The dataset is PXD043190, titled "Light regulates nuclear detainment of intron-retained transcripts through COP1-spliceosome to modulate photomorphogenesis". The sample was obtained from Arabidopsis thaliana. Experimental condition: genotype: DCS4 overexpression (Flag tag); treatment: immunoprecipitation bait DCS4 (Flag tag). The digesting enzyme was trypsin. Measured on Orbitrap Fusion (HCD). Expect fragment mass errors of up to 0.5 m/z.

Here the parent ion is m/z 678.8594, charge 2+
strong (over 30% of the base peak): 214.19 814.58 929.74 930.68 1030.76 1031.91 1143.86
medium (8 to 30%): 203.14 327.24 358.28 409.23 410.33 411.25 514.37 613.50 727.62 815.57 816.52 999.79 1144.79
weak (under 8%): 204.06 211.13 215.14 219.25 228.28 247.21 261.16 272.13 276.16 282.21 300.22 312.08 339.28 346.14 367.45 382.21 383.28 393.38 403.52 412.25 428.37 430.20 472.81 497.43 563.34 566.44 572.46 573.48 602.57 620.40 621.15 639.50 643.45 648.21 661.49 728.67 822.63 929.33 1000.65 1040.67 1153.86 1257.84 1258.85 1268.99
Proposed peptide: VNLTDSNVRPLE
Chance of being right: 0.99
Competing matches: none in contention
Modifications: none
Elemental formula: C57H97N17O21
Calculated mass: 1355.7045 Da
Error: -0.2 ppm
Share of listed intensity explained: 69%
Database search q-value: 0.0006
Measured neutral mass: 1355.704 Da
Termini: one end was not made by the enzyme
Order taken from the database: L11-E12
Peak labels: b2 at 214.19; y2 at 261.16; b3 at 327.24; y3 at 358.28; b4-NH3 at 411.25; b4-NH3 iso1 at 412.25; b4 at 428.37; y4-NH3 at 497.43; y4 at 514.37; y10^2+ at 572.46; y5 at 613.50; y6 at 727.62; y6 iso1 at 728.67; y7 at 814.58; y7 iso1 at 815.57; y8 at 929.74; y8 iso1 at 930.68; b9 at 999.79; b9 iso1 at 1000.65; y9 at 1030.76; y9 iso1 at 1031.91; y10 at 1143.86; y10 iso1 at 1144.79; y11 at 1257.84